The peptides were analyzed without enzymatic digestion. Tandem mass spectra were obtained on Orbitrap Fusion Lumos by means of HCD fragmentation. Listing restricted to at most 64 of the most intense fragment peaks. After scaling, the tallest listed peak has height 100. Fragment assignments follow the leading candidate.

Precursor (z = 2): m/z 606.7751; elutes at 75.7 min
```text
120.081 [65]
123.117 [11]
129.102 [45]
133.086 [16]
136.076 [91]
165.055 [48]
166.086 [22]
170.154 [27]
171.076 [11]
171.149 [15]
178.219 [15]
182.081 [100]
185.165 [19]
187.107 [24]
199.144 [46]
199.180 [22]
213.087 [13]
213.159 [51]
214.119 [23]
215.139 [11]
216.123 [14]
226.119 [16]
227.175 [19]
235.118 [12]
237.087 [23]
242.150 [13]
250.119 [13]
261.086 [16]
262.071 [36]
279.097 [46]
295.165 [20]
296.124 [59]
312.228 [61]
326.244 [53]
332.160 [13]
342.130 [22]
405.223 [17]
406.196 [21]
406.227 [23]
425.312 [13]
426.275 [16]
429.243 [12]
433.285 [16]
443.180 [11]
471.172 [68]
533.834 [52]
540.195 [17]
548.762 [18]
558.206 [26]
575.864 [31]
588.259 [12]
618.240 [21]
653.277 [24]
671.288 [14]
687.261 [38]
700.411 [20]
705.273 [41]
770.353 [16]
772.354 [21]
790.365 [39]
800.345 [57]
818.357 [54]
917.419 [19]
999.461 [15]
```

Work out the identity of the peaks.
y1 = 182.081, y2 = 296.124, b5 = 618.240, b6 = 705.273, b7 = 818.357, b8 = 917.419, y2-17 = 279.097, b6-18 = 687.261, b7-18 = 800.345, a3 = 332.160, a7 = 790.365, internal PDE = 342.130, internal PDEE = 471.172, internal PDEES = 558.206, internal PDEESI = 671.288, Imm-F = 120.081, Imm-Y = 136.076

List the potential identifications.
FPDEESIVNY
Estimated confidence: very strong, 99%